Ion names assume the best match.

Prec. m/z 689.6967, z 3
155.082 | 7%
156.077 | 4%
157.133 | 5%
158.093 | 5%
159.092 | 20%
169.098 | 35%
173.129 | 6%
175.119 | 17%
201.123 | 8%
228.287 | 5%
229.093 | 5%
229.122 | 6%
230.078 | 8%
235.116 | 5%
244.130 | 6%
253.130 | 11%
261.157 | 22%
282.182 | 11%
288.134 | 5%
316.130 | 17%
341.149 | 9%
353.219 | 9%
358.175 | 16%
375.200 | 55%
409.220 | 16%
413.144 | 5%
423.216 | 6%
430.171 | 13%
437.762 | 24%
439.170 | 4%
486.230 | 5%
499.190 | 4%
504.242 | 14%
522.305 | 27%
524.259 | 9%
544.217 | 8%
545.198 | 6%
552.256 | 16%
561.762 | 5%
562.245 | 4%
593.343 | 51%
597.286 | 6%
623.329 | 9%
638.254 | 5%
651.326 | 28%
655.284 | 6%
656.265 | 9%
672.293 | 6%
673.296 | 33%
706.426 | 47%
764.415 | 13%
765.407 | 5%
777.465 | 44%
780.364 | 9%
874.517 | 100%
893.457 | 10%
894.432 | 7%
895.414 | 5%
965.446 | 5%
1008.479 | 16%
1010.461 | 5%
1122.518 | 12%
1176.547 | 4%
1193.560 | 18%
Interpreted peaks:
874.517: y8
593.343: y5
706.426: y6
777.465: y7
169.098: AP internal
651.326: b5
522.305: y4
437.762: y8++
159.092: immonium W
1193.560: b10
175.119: y1
552.256: b4
1008.479: b8
409.220: y3
764.415: b6
1122.518: b9
282.182: PAL internal
893.457: b7
623.329: a5
524.259: a4
353.219: APAL internal
230.078: DN internal
201.123: a2
229.122: b2
423.216: WHV internal
597.286: b10++
561.762: b9++
158.093: y1-NH3
439.170: DWH internal
1176.547: b10-NH3
Rank 1: LDWHVLEDNAPALALYAR (confidence 99%)
Precursor mass error: +4.7 ppm
Intensity explained: 64%
Bonds covered: 14 of 17
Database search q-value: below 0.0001
Neutral mass: 2066.068 Da

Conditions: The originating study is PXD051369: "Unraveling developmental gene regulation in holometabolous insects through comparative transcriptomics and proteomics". This sample is of Bombyx mori origin. Sample details: material: whole animal; time: pupa, day 3 post-pupation; stage: pupa. Digestion was done with trypsin. MS/MS on Orbitrap Exploris 480, fragmentation by HCD.